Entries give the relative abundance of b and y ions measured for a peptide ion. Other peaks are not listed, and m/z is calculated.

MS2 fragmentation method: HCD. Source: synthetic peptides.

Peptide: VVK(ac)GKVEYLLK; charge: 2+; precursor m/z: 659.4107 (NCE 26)
[
147.11 : 230 "y1"
199.14 : 120 "b2"
260.20 : 160 "y2"
369.25 : 270 "b3"
373.28 : 30 "y3"
426.27 : 30 "b4"
473.27 : 50 "b8++"
529.82 : 90 "b9++"
536.34 : 80 "y4"
554.37 : 30 "b5"
560.34 : 999 "y9++"
586.36 : 30 "b10++"
609.88 : 400 "y10++"
653.43 : 50 "b6"
665.39 : 60 "y5"
764.46 : 120 "y6"
782.48 : 60 "b7"
892.55 : 60 "y7"
945.54 : 80 "b8"
949.57 : 519 "y8"
1058.62 : 180 "b9"
1119.68 : 350 "y9"
1171.71 : 160 "b10"
]

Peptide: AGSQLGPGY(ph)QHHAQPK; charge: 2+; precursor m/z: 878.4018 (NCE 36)
[
129.07 : 280 "b2"
147.11 : 80 "y1"
216.10 : 470 "b3"
244.17 : 999 "y2"
344.16 : 280 "b4"
443.26 : 140 "y4"
580.32 : 280 "y5"
621.77 : 250 "y10++"
650.29 : 310 "y11++"
706.83 : 120 "y12++"
717.38 : 220 "y6"
1145.49 : 90 "y9"
1242.54 : 440 "y10"
1299.56 : 679 "y11"
]

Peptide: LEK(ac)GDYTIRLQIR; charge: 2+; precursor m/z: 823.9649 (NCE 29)
[
175.12 : 300 "y1"
288.20 : 30 "y2"
413.24 : 110 "b3"
416.26 : 80 "y3"
529.35 : 100 "y4"
531.82 : 999 "y8++"
585.29 : 30 "b5"
589.34 : 20 "y9++"
702.90 : 599 "y11++"
767.42 : 30 "y12++"
1062.64 : 20 "y8"
1118.58 : 30 "b9"
1359.73 : 30 "b11"
1472.81 : 90 "b12"
]

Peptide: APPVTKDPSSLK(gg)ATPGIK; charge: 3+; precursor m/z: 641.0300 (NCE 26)
[
147.11 : 20 "y1"
169.10 : 140 "b2"
266.15 : 10 "b3"
365.22 : 10 "b4"
414.27 : 40 "y4"
414.75 : 20 "y7++"
471.29 : 20 "y8++"
514.81 : 20 "y9++"
515.32 : 20 "y5"
586.36 : 40 "y6"
606.85 : 150 "y11++"
664.36 : 10 "y12++"
668.37 : 20 "b12++"
709.39 : 60 "b7"
728.41 : 20 "y13++"
778.94 : 80 "y14++"
828.49 : 80 "y7"
877.00 : 999 "y16++"
925.52 : 20 "y17++"
980.50 : 40 "b10"
1028.61 : 10 "y9"
1212.69 : 50 "y11"
1327.72 : 20 "y12"
]

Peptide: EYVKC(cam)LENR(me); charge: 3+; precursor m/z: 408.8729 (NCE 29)
[
189.13 : 310 "y1"
303.18 : 639 "y2"
353.17 : 70 "y5++"
417.22 : 769 "y6++"
432.22 : 949 "y3"
466.75 : 230 "y7++"
545.30 : 430 "y4"
548.28 : 30 "y8++"
705.33 : 999 "y5"
833.43 : 80 "y6"
]

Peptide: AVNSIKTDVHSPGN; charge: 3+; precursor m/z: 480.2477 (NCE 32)
[
133.06 : 310 "y1"
171.11 : 500 "b2"
190.08 : 90 "y2"
285.16 : 50 "b3"
287.14 : 999 "y3"
372.19 : 40 "b4"
374.17 : 340 "y4"
477.74 : 120 "y9++"
511.23 : 90 "y5"
533.29 : 60 "b10++"
534.28 : 60 "y10++"
576.80 : 80 "b11++"
577.79 : 160 "y11++"
610.29 : 100 "y6"
625.33 : 20 "b12++"
634.82 : 519 "y12++"
653.84 : 60 "b13++"
684.35 : 60 "y13++"
725.32 : 40 "y7"
826.37 : 130 "y8"
829.44 : 30 "b8"
928.51 : 40 "b9"
954.46 : 170 "y9"
1065.57 : 10 "b10"
1067.55 : 20 "y10"
]

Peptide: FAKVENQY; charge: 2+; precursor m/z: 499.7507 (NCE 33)
[
182.08 : 999 "y1"
219.11 : 290 "b2"
310.14 : 50 "y2"
345.18 : 210 "b6++"
347.21 : 100 "b3"
409.21 : 110 "b7++"
446.28 : 290 "b4"
575.32 : 400 "b5"
689.36 : 290 "b6"
780.39 : 210 "y6"
817.42 : 210 "b7"
]

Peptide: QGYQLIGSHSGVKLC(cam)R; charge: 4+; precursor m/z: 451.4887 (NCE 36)
[
168.08 : 123 "y2++"
175.12 : 210 "y1"
186.09 : 62 "b2"
319.51 : 74 "y8+++"
335.15 : 160 "y2"
349.15 : 333 "b3"
366.71 : 25 "y6++"
367.53 : 111 "y10+++"
405.22 : 111 "y11+++"
410.23 : 185 "y7++"
448.23 : 370 "y3"
477.21 : 123 "b4"
478.76 : 506 "y8++"
522.27 : 173 "y9++"
550.79 : 999 "y10++"
576.33 : 308 "y4"
590.29 : 49 "b5"
607.33 : 296 "y11++"
663.87 : 25 "y12++"
675.40 : 111 "y5"
732.42 : 555 "y6"
819.45 : 876 "y7"
956.51 : 49 "y8"
1100.56 : 49 "y10"
]

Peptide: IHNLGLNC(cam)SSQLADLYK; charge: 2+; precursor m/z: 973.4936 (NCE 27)
[
147.11 : 120 "y1"
251.15 : 999 "b2"
310.18 : 330 "y2"
365.19 : 619 "b3"
423.26 : 240 "y3"
478.28 : 340 "b4"
535.30 : 200 "b5"
538.29 : 210 "y4"
609.32 : 180 "y5"
612.79 : 30 "b11++"
648.38 : 250 "b6"
669.34 : 60 "b12++"
704.85 : 20 "b13++"
722.41 : 100 "y6"
762.37 : 240 "b14++"
791.40 : 20 "y14++"
818.91 : 70 "b15++"
848.42 : 130 "y15++"
850.47 : 50 "y7"
900.44 : 60 "b16++"
916.95 : 629 "y16++"
922.46 : 250 "b8"
937.50 : 90 "y8"
1009.49 : 50 "b9"
1024.53 : 130 "y9"
1096.52 : 20 "b10"
1184.56 : 190 "y10"
1224.58 : 70 "b11"
1298.60 : 350 "y11"
1337.66 : 90 "b12"
1408.70 : 100 "b13"
1411.69 : 140 "y12"
1468.71 : 589 "y13"
1523.73 : 150 "b14"
1581.79 : 300 "y14"
1636.81 : 120 "b15"
1695.84 : 619 "y15"
1799.87 : 50 "b16"
]

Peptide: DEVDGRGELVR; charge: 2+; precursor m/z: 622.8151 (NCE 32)
[
175.12 : 310 "y1"
245.08 : 210 "b2"
274.19 : 20 "y2"
344.15 : 20 "b3"
365.22 : 10 "y6++"
387.27 : 80 "y3"
393.73 : 999 "y7++"
451.25 : 50 "y8++"
500.78 : 220 "y9++"
565.30 : 659 "y10++"
573.34 : 120 "y5"
672.29 : 30 "b6"
858.36 : 90 "b8"
971.44 : 90 "b9"
1070.51 : 110 "b10"
]

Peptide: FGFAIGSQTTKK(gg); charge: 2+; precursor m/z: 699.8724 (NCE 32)
[
205.10 : 190 "b2"
261.16 : 180 "y1"
352.17 : 559 "b3"
389.25 : 290 "y2"
423.20 : 400 "b4"
488.77 : 20 "y8++"
490.30 : 170 "y3"
524.29 : 10 "y9++"
536.29 : 30 "b5"
591.35 : 160 "y4"
680.34 : 10 "b7"
719.40 : 60 "y5"
806.44 : 250 "y6"
863.46 : 999 "y7"
976.54 : 370 "y8"
1047.58 : 190 "y9"
1194.65 : 20 "y10"
1251.67 : 30 "y11"
]

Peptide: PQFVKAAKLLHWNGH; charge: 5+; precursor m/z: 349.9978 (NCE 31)
[
156.08 : 879 "y1"
213.10 : 440 "y2"
226.12 : 999 "b2"
257.11 : 20 "y4++"
292.82 : 20 "y7+++"
325.64 : 749 "y5++"
327.14 : 380 "y3"
328.54 : 20 "b9+++"
336.20 : 80 "b6++"
359.20 : 20 "y9+++"
371.72 : 70 "b7++"
373.19 : 609 "b3"
382.19 : 260 "y6++"
382.88 : 40 "y10+++"
411.92 : 10 "b11+++"
425.58 : 40 "y11+++"
435.76 : 30 "b8++"
438.73 : 110 "y7++"
472.26 : 150 "b4"
502.77 : 50 "y8++"
513.22 : 450 "y4"
538.29 : 70 "y9++"
550.31 : 20 "y14+++"
573.81 : 50 "y10++"
600.35 : 30 "b5"
617.38 : 10 "b11++"
650.28 : 170 "y5"
671.39 : 10 "b6"
763.36 : 50 "y6"
876.45 : 30 "y7"
]